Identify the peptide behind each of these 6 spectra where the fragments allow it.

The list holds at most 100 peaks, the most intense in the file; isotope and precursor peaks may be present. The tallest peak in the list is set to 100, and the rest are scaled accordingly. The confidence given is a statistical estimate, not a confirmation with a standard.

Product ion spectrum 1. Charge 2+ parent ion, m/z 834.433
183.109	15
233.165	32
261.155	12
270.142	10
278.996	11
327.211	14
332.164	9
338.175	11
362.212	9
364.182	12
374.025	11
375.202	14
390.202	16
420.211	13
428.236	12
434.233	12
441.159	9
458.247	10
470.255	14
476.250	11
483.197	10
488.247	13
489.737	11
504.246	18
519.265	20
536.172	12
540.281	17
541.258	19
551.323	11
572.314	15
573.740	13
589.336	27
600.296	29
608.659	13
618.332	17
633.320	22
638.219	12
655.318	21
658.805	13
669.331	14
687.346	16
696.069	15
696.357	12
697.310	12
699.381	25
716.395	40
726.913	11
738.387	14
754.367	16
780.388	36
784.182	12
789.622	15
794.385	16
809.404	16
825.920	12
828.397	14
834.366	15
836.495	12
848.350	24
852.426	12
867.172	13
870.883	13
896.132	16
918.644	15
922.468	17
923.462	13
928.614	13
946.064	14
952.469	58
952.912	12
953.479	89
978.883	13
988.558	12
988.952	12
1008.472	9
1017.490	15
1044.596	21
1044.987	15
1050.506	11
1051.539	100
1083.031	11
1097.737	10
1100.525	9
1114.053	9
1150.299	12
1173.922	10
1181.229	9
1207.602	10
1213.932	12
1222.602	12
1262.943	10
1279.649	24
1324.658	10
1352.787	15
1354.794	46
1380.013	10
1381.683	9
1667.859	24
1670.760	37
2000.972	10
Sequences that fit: no confident match

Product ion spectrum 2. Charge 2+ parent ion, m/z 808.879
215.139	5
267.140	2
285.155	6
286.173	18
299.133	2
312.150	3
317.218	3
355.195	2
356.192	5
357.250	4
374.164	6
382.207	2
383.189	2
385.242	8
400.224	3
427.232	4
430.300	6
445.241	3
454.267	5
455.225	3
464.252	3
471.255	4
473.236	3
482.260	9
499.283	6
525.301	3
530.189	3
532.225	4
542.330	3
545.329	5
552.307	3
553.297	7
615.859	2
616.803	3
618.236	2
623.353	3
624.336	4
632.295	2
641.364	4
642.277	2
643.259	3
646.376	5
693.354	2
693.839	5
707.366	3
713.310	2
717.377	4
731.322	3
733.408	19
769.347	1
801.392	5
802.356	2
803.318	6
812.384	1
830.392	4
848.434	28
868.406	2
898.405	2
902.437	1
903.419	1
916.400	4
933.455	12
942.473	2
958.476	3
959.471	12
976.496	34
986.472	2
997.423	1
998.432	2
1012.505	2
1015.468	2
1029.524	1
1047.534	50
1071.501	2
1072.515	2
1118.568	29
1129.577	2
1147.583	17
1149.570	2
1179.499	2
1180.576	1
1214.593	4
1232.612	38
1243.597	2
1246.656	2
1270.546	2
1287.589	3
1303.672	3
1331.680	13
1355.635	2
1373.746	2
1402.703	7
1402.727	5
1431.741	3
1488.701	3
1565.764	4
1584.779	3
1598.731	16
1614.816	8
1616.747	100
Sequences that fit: none found

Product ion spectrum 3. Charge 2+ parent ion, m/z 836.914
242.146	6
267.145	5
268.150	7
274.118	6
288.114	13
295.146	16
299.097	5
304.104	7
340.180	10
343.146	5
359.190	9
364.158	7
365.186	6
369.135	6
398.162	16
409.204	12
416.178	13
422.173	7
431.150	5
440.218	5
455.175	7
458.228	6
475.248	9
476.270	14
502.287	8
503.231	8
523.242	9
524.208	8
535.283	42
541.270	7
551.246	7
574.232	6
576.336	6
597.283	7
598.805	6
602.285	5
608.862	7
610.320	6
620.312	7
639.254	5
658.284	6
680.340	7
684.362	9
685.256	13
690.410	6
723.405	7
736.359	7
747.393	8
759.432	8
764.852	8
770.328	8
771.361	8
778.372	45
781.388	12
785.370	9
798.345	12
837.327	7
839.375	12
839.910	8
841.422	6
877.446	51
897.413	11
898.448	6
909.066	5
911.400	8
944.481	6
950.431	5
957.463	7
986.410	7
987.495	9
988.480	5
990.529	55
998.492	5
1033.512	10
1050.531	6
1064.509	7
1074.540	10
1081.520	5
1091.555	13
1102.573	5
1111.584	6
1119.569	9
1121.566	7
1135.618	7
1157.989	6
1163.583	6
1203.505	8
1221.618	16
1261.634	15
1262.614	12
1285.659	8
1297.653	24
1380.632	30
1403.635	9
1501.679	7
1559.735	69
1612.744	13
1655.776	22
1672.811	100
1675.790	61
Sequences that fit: no reliable match

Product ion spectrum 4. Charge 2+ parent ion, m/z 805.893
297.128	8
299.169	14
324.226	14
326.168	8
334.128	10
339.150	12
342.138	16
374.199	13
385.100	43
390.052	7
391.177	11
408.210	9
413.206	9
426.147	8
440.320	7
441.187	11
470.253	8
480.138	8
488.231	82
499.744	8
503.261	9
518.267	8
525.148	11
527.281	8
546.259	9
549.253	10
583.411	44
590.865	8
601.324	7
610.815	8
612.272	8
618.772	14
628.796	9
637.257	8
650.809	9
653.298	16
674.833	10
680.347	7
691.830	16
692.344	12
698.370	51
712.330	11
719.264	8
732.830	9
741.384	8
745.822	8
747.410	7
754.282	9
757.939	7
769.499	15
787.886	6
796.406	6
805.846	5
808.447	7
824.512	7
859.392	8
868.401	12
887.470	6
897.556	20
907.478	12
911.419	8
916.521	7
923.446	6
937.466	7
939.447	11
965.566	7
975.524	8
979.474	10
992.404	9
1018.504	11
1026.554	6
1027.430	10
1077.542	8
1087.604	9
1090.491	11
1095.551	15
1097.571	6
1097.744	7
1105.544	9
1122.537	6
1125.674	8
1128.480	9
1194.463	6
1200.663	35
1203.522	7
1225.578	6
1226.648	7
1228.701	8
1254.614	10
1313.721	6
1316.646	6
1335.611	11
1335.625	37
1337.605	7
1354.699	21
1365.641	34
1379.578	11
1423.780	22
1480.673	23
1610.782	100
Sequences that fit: unknown

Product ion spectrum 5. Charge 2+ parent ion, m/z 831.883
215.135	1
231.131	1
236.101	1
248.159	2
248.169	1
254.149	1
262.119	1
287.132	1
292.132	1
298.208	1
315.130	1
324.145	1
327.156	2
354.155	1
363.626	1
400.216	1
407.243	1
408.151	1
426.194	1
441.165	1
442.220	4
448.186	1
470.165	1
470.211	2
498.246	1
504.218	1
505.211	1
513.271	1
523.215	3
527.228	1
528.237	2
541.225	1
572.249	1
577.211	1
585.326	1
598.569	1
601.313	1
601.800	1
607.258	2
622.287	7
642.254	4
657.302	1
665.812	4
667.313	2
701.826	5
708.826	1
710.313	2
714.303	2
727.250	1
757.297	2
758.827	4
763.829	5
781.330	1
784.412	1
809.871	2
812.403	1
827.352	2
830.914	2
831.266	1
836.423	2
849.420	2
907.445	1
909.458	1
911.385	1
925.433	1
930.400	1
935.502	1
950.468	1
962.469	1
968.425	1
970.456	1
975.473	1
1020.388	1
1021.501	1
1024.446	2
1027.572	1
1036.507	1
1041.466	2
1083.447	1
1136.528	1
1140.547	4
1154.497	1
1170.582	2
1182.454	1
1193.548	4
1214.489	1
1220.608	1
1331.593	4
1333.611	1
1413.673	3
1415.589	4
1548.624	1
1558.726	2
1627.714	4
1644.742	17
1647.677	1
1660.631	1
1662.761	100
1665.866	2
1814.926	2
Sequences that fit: no confident match

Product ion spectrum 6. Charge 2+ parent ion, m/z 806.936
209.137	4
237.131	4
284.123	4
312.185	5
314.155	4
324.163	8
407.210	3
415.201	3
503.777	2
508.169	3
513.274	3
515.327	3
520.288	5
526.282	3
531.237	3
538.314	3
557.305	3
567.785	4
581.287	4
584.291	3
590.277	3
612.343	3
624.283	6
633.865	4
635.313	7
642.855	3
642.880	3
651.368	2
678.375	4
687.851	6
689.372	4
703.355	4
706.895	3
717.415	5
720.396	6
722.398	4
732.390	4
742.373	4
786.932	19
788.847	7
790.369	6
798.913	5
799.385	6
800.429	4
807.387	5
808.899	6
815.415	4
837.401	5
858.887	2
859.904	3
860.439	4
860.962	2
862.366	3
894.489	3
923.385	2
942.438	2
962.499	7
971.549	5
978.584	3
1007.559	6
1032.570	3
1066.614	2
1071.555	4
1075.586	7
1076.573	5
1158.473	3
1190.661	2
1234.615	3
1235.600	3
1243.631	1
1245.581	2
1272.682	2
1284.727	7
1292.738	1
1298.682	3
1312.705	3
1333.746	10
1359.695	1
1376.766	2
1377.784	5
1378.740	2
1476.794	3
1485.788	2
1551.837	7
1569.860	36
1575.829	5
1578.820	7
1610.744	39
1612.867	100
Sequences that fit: no confident match

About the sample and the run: Sample origin: Mus musculus. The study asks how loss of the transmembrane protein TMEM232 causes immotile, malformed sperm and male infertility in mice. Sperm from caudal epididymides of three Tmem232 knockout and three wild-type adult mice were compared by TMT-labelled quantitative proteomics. Protein digestion was performed with trypsin. Tandem mass spectra were obtained on timsTOF Pro. Fragment peaks have been charge-reduced to 1+ wherever their charge could be determined.